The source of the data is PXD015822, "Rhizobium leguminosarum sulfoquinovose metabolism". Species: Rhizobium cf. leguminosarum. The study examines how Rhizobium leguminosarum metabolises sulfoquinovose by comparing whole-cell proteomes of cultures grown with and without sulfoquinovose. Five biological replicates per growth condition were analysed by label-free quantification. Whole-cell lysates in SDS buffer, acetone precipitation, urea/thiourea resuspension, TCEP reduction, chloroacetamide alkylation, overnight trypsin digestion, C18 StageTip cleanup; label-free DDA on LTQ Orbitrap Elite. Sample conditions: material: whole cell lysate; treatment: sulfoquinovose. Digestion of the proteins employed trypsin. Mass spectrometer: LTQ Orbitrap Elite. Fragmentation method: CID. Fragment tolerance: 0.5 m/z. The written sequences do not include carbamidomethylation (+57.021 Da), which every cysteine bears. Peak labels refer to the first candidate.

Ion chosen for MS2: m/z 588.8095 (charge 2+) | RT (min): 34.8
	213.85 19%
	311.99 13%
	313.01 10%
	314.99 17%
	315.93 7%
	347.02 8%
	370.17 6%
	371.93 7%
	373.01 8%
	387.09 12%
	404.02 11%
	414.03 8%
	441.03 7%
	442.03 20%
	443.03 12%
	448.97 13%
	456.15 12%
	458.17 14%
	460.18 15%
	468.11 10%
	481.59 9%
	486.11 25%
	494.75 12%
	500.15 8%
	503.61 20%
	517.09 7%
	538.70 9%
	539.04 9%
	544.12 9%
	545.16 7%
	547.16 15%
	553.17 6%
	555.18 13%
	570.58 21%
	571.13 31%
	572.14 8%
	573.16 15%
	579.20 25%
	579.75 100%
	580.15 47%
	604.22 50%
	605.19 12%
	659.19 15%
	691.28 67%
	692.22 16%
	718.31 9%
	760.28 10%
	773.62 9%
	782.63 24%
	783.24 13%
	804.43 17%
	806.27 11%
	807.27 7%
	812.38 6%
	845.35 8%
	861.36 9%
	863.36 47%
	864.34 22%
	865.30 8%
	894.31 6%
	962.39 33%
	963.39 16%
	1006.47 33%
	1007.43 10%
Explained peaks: 347.02 -> y3 +TAR | 460.18 -> y4 +L | 547.16 -> y5 +S | 604.22 -> y6 +G | 691.28 -> y7 +S | 804.43 -> y8 +L | 1006.47 -> y10 +SD | 373.01 -> b4 | 486.11 -> b5 +L | 573.16 -> b6 +S | 468.11 -> b5-H2O | 555.18 -> b6-H2O | 812.38 -> b9-H2O | 458.17 -> a5 | 579.75 -> parent-H2O++ | 605.19 -> y6 isotope | 692.22 -> y7 isotope | 1007.43 -> y10 isotope
What it could be: {"VASDLSGSLTAR": "90%"}
Modified residues: none
Calculated monoisotopic mass: 1175.6146 Da
Precursor mass error: -8.6 ppm
Matched intensity: 40%
Cleavages seen: 7 of 11